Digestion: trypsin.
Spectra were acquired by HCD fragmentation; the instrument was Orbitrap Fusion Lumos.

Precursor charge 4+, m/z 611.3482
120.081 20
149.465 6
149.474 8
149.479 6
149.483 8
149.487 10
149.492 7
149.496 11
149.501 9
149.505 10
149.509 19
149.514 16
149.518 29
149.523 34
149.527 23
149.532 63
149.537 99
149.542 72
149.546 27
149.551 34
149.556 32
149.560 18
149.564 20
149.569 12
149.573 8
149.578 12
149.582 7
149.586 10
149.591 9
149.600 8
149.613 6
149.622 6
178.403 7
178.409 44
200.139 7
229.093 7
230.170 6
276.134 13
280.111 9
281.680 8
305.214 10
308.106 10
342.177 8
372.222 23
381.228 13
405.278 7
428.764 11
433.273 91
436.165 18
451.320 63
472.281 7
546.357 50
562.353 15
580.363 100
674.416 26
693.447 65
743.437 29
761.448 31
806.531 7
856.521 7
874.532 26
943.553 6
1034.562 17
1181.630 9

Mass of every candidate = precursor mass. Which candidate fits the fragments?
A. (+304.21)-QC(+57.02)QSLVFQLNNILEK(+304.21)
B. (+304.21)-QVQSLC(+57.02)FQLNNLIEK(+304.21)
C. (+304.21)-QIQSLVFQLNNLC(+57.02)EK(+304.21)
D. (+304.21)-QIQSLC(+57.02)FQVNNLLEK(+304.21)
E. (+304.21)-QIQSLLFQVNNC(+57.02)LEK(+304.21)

Which one? D, (+304.21)-QIQSLC(+57.02)FQVNNLLEK(+304.21). Matching the b and y ions to the spectrum gives 6 for A, 5 for B, 7 for C, 11 for D and 8 for E.

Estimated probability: 99%
Interpreted peaks:
imm(F)	120.08
internal NN	229.09
internal FQ	276.13
internal C(+57.02)F-CO	280.11
y(2)-H2O++	281.68
cleaved tag	305.21
internal C(+57.02)F	308.11
internal QVN	342.18
a(1)	405.28
b(1)	433.27
internal C(+57.02)FQ	436.17
y(1)	451.32
b(2)	546.36
y(2)-H2O	562.35
y(2)	580.36
b(3)	674.42
y(3)	693.45
b(4)-H2O	743.44
b(4)	761.45
y(4)	806.53
b(5)-H2O	856.52
b(5)	874.53
b(6)	1034.56
b(7)	1181.63